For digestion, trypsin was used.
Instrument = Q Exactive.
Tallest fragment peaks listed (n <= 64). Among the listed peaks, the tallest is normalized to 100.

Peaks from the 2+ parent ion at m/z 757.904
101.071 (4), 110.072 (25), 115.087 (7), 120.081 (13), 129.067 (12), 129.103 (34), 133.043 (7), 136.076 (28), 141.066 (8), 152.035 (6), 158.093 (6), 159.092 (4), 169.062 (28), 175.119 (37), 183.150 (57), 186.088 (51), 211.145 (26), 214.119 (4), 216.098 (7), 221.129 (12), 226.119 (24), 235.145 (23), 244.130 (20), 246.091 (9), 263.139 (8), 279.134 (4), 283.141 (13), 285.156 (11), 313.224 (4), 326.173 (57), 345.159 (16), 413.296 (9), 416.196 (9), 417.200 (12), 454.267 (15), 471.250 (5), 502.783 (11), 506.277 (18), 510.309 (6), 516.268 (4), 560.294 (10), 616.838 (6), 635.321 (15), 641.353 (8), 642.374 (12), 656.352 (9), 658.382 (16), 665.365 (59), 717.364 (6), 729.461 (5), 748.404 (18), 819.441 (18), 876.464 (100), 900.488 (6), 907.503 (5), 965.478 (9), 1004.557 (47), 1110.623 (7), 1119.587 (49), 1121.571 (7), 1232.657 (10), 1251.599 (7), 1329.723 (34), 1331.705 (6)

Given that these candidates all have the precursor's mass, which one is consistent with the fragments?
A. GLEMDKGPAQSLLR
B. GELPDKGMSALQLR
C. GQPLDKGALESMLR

C, that is, GQPLDKGALESMLR. Counting the matched b and y ions gives 1 for A, 1 for B and 15 for C.

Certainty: very strong
Identified fragments:
876.464 → y8+
665.365 → y12++
183.150 → internal-PL-CO
326.173 → internal-PLD
186.088 → b2+
1119.587 → y10+
1004.557 → y9+
175.119 → y1+
1329.723 → y12+
169.062 → b2-NH3+
211.145 → internal-PL
226.119 → internal-QP
244.130 → internal-DK
748.404 → y6+
819.441 → y7+
506.277 → y4+
635.321 → y5+
454.267 → internal-PLDK
283.141 → b3+
129.067 → internal-GA
502.783 → y9++
560.294 → y10++
616.838 → y11++
158.093 → a2+
101.071 → Imm-Q